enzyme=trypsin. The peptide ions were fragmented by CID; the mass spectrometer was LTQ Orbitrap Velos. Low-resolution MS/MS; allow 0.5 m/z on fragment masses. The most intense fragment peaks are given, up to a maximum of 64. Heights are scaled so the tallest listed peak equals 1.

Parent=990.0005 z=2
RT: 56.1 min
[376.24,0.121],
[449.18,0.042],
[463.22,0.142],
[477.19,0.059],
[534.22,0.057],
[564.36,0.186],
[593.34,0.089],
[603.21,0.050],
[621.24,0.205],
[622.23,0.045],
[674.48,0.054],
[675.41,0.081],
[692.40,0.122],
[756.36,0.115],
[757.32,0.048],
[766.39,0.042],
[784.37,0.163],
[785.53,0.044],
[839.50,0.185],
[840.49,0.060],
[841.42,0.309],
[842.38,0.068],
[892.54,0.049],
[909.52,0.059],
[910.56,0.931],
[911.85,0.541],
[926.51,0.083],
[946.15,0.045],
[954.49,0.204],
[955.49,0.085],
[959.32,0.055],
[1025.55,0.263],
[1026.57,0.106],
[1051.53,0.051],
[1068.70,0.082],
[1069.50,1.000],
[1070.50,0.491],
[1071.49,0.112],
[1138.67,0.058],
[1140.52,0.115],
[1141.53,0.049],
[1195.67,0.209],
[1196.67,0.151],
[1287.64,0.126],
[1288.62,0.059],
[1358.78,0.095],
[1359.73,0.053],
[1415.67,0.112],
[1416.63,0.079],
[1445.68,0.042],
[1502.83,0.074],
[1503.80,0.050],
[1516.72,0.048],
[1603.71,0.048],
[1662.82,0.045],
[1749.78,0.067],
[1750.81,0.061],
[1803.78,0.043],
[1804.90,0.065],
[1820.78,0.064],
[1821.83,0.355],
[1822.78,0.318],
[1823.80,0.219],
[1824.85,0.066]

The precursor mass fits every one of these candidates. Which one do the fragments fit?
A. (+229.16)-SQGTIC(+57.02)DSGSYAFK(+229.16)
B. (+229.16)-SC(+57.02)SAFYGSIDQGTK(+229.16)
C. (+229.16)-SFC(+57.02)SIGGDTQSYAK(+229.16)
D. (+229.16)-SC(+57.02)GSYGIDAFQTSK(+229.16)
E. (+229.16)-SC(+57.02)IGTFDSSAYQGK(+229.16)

(+229.16)-SC(+57.02)GSYGIDAFQTSK(+229.16), candidate D. Matched fragment ions of the b and y series: 5 for A, 9 for B, 4 for C, 25 for D and 5 for E.

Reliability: almost certain
Peaks accounted for:
1069.50  b8
910.56  y6
1070.50  b8 13C
841.42  b6
1025.55  y7
1195.67  y9
621.24  b4
954.49  b7
564.36  y3
839.50  y5
784.37  b5
1196.67  y9 13C
463.22  y2
1287.64  b10
692.40  y4
376.24  y1
1140.52  b9
756.36  a5
1415.67  b11
1026.57  y7 13C
1358.78  y10
593.34  a4
955.49  b7 13C
926.51  a7
675.41  y4-NH3
1416.63  b11 13C
1502.83  y12
842.38  b6 13C
840.49  y5 13C
1288.62  b10 13C
477.19  b2
1138.67  y8
534.22  b3
674.48  y4-H2O
1359.73  y10 13C
1051.53  b8-H2O
603.21  b4-H2O
1503.80  y12 13C
1141.53  b9 13C
892.54  y6-H2O
1516.72  b12
1603.71  b13
1662.82  y13
622.23  b4 13C
785.53  b5 13C
766.39  b5-H2O
1445.68  y11
449.18  a2